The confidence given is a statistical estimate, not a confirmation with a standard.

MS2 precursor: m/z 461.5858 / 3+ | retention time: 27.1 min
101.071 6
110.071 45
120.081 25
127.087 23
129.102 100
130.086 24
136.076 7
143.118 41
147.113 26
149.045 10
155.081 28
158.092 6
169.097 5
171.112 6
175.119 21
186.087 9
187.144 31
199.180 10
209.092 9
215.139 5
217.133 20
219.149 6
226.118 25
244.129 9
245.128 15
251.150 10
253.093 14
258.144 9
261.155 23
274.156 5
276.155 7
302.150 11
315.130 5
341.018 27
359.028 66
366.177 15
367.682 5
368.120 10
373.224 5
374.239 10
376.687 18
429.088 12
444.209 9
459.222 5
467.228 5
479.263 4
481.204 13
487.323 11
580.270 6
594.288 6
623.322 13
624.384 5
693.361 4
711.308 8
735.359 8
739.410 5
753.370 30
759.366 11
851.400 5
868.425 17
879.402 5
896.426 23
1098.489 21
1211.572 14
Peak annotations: 147.11 y1 +K, 261.16 y2 +N, 374.24 y3 +I, 487.32 y4 +L, 624.38 y5 +H, 739.41 y6 +D, 759.37 b7, 896.43 b8 +H, 129.10 y1-H2O, 130.09 y1-NH3, 244.13 y2-NH3, 169.10 b2-NH3, 879.40 b8-NH3, 868.43 a8, 302.15 int(GPF), 366.18 int(DHL), 368.12 int(DDH), 459.22 int(PFVD), 479.26 int(DHLI), 481.20 int(DDHL), 711.31 int(PFVDDH), 110.07 Imm-H, 120.08 Imm-F
Assignment: KGPFVDDHLINK
Certainty: 0.99
Modifications: none
Backbone bonds with an ion: 6 of 11
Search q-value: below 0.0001
Organism: Priestia megaterium

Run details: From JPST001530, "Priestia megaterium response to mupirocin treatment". The sample derives from Priestia megaterium NBRC 15308 = ATCC 14581. The study examines the expression of two isoleucyl-tRNA synthetase genes (ileS1, constitutive; ileS2, stress-induced and conferring mupirocin resistance) in Priestia megaterium. Cells were grown under control conditions and with mupirocin, and their proteomes were analysed. The sample: strain: NBRC 15308 (ATCC 14581). The digestion used trypsin. The mass spectrometer used for acquisition was Q Exactive.